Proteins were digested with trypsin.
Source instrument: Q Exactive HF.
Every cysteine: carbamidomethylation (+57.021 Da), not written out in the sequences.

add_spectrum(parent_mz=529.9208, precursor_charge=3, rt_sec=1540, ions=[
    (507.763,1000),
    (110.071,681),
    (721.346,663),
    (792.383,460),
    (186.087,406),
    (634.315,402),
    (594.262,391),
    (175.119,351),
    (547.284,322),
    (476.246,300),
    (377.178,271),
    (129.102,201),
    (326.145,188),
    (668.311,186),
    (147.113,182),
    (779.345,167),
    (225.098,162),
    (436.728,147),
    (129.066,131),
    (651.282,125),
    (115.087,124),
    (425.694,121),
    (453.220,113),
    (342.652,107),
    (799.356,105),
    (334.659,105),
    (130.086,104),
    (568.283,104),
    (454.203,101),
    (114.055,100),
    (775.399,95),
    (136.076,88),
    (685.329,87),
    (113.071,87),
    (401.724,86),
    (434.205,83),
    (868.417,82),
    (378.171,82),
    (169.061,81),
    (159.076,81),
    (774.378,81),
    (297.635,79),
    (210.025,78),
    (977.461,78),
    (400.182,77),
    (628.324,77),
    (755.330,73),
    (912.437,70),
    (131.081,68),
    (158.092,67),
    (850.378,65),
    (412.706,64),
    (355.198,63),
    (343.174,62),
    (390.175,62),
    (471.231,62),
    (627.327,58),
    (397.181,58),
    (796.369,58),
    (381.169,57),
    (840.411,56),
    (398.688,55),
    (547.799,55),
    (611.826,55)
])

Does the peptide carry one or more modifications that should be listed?
No modification to report.

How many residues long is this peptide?
Number of residues: 13.

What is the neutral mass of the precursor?
1586.741 Da, obtained as 3 × (m/z − 1.00728).

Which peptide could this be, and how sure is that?
FQLSAEIMDYQSR (prob. 0.95)

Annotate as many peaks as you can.
175.119: y1, 547.284: b5, 476.246: b4, 326.145: y5-NH3++, 668.311: y5, 651.282: y5-NH3, 799.356: y6, 334.659: y5++, 136.076: immonium Y, 400.182: y6++, 912.437: y7, 158.092: y1-NH3

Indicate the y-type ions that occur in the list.
y1, y5, y6 and y7.

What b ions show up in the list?
b4 and b5.

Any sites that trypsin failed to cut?
Missed cleavages: none.

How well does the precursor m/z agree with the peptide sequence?
The deviation from the calculated m/z of 529.9206 is +0.4 ppm.